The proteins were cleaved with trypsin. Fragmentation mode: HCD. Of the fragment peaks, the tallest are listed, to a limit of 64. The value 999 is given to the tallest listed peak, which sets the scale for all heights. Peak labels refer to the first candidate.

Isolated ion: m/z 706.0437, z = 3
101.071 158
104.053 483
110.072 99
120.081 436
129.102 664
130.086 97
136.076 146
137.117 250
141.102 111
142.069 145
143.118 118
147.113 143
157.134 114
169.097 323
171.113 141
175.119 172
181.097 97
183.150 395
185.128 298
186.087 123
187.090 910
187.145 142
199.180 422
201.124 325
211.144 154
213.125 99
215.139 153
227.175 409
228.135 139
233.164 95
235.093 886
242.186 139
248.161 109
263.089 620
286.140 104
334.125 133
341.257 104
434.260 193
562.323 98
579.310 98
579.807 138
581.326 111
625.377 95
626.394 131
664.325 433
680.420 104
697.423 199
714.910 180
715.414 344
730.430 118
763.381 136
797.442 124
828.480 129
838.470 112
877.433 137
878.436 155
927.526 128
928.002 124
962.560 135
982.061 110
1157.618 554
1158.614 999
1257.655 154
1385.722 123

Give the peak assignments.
[(104.053, "M immonium"), (129.102, "y1-H2O+"), (130.086, "y1-NH3+"), (147.113, "y1+"), (235.093, "a2+"), (248.161, "y2+"), (263.089, "b2+"), (334.125, "b3+"), (341.257, "internal LKV"), (434.260, "y4+"), (579.807, "y11++"), (664.325, "y6+"), (763.381, "y7+"), (877.433, "y8+"), (927.526, "y18++"), (1158.614, "y11+"), (1257.655, "y12+")]

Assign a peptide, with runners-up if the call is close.
MMANGILKVPAINVN[+0.9840]DSVTK (secure, 99%)

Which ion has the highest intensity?
The annotation at m/z 1158.614 is y11+, which stands for the last 11 residues (PAINVNDSVTK), charge 1+.

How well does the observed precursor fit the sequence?
The mass error is +1.2 ppm, as the calculated m/z is 706.0429.